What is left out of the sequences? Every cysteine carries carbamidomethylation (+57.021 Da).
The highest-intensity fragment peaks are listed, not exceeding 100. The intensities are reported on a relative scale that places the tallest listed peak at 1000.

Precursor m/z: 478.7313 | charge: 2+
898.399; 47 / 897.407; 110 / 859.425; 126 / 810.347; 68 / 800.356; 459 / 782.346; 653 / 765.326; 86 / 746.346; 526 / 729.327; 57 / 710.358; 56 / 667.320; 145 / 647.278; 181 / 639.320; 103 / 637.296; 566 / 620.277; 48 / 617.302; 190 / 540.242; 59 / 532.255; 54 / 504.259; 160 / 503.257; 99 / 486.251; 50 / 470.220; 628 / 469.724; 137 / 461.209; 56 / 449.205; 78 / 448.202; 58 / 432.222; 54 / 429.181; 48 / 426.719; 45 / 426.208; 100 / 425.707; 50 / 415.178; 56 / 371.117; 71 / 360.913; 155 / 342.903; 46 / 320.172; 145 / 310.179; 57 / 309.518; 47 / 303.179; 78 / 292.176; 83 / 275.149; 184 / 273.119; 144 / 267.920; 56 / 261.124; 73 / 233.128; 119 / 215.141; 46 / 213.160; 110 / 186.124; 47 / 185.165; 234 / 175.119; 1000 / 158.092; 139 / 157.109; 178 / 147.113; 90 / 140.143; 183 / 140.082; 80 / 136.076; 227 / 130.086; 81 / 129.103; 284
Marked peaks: 175.119 is y1 +R | 540.242 is y4 +SYD | 637.296 is y5 +P | 800.356 is y6 +Y | 320.172 is b2 +RY | 504.259 is b4 +PS | 667.320 is b5 +Y | 782.346 is b6 +D | 157.109 is y1-H2O | 158.092 is y1-NH3 | 273.119 is y2-NH3 | 486.251 is b4-H2O | 765.326 is b6-NH3 | 292.176 is a2 | 469.724 is prec-H2O++ | 470.220 is prec-NH3++ | 233.128 is int YP-CO | 261.124 is int YP | 136.076 is imm Y
Proposed sequence: RYPSYDR
Match probability: 99%
Competing matches: nothing close
Modifications: none; Error: -3.3 ppm; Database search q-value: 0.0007; Residues whose order the peaks leave open: none

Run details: Digest: trypsin. Acquisition details: instrument LTQ Orbitrap Elite, fragmentation HCD.